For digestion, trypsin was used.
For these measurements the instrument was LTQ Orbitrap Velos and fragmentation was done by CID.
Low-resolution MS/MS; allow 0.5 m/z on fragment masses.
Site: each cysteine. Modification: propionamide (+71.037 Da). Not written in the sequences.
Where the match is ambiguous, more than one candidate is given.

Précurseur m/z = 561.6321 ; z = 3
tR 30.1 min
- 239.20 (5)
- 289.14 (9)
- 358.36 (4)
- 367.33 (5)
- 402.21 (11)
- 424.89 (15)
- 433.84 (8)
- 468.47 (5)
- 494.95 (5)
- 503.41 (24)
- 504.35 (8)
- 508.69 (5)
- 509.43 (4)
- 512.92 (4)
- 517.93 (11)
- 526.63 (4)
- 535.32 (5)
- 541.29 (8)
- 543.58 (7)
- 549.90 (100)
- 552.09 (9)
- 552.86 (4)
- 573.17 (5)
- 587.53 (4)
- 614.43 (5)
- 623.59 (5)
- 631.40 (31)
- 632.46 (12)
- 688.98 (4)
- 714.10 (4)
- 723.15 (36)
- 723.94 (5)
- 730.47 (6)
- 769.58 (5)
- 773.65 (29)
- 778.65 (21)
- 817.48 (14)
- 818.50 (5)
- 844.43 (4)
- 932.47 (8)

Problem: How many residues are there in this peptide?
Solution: 16 residues long.

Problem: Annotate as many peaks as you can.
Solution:
b2	239.20
y3	289.14
y4	402.21
b8-H2O(2+)	424.89
b8(2+)	433.84
y5	503.41
y5 isotope	504.35
b10-H2O(2+)	517.93
y11(2+)	587.53
y6-NH3	614.43
y6	631.40
y6 isotope	632.46
b13-H2O(2+)	688.98
y14(2+)	723.15
y7	730.47
y15(2+)	773.65
y8	817.48
y8 isotope	818.50
y9	932.47

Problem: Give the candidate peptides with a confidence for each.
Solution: HTGVDKLDSVQTIGGR
Confidence: very strong

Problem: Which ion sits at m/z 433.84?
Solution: That peak, m/z 433.84, is b8(2+): the first 8 residues (HTGVDKLD), charge 2+.

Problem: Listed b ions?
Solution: b2 and b8.